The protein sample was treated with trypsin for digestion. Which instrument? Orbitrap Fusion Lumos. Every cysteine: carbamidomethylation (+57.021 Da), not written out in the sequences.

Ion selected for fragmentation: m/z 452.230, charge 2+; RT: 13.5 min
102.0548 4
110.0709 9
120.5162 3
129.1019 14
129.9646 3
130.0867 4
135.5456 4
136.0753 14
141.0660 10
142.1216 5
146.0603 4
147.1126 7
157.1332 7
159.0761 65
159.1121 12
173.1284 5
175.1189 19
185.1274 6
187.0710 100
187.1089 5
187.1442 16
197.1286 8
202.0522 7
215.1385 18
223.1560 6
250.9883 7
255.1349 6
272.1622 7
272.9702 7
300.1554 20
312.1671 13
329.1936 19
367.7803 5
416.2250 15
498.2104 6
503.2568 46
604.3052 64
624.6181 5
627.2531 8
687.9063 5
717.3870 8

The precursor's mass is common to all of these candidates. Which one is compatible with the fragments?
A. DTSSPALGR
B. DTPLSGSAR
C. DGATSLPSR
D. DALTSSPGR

Answer: D

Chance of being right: 0.99
Peak labels:
157.1332 → int. AL-CO
159.0761 → a2
175.1189 → y1
185.1274 → int. AL
187.0710 → b2
187.1442 → int. LT-CO
197.1286 → int. LT-H2O
215.1385 → int. LT
272.1622 → a3
300.1554 → b3
312.1671 → y3-NH3
329.1936 → y3
416.2250 → y4
503.2568 → y5
604.3052 → y6
717.3870 → y7